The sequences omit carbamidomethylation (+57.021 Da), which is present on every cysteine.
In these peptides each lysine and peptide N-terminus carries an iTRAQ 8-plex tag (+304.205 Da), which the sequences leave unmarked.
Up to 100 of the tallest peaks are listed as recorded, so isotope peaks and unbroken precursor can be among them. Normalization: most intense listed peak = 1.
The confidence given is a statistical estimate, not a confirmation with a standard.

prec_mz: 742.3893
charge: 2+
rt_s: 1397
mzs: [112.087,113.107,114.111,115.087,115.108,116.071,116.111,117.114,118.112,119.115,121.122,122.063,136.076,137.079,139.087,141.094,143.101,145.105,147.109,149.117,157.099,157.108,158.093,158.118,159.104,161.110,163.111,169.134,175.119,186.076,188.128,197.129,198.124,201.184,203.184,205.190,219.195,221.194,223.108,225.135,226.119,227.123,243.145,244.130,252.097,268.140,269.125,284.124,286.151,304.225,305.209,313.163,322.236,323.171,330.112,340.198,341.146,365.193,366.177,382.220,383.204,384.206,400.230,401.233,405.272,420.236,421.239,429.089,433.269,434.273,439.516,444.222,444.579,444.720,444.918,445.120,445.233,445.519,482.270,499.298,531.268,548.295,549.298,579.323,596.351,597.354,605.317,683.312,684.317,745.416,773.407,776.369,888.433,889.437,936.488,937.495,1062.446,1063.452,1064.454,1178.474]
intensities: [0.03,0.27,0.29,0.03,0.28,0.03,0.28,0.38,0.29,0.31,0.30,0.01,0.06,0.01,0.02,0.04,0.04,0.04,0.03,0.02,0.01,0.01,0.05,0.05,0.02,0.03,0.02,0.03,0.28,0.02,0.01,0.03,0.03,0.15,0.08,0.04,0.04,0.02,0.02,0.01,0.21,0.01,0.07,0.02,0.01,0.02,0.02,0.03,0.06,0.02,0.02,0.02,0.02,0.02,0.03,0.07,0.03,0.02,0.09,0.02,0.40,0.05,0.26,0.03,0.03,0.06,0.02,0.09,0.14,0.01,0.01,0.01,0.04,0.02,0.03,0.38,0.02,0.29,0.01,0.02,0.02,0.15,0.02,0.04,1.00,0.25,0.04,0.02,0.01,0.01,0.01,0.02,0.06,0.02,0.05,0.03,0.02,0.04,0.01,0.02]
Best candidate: QDGPADPVPQR
Estimated probability: 99%
Modifications: only the fixed ones; Molecular formula: C56[13C]7H102N19[15N]O21; Monoisotopic mass: 1482.7734 Da; Explained intensity: 71%; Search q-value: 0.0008; Source protein: ATP-dependent RNA helicase DDX54 (Ddx54, D3ZHY6); Residues: 639-649; Neutral mass: 1482.764 Da
Ion assignments: [(175.119, "y(1)"), (400.230, "y(3)"), (499.298, "y(4)"), (596.351, "y(5)"), (936.488, "y(9)"), (433.269, "b(1)"), (548.295, "b(2)"), (605.317, "b(3)"), (773.407, "b(5)"), (888.433, "b(6)"), (157.108, "y(1)-H2O"), (158.093, "y(1)-NH3"), (286.151, "y(2)-NH3"), (382.220, "y(3)-H2O"), (383.204, "y(3)-NH3"), (482.270, "y(4)-NH3"), (579.323, "y(5)-NH3"), (531.268, "b(2)-NH3"), (405.272, "a(1)"), (745.416, "a(5)"), (169.134, "int PV-CO"), (197.129, "int PV"), (198.124, "int PQ-CO"), (226.119, "int PQ"), (284.124, "int PAD"), (341.146, "int DGPA"), (112.087, "imm R-NH3"), (305.209, "whole tag"), (113.107, "reporter"), (114.111, "reporter"), (115.108, "reporter"), (116.111, "reporter"), (117.114, "reporter"), (118.112, "reporter"), (119.115, "reporter"), (121.122, "reporter"), (227.123, "int PQ iso1"), (384.206, "y(3)-NH3 iso1"), (401.233, "y(3) iso1"), (434.273, "b(1) iso1"), (549.298, "b(2) iso1"), (597.354, "y(5) iso1"), (889.437, "b(6) iso1"), (937.495, "y(9) iso1")]

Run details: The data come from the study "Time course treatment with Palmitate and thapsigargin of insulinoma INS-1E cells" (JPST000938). Sample source (organism): Rattus rattus. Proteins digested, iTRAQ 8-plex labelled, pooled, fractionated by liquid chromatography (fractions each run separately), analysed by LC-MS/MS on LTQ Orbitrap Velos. Proteins were cut into peptides with trypsin. Mass spectrometer: LTQ Orbitrap Velos. Fragmentation method: HCD.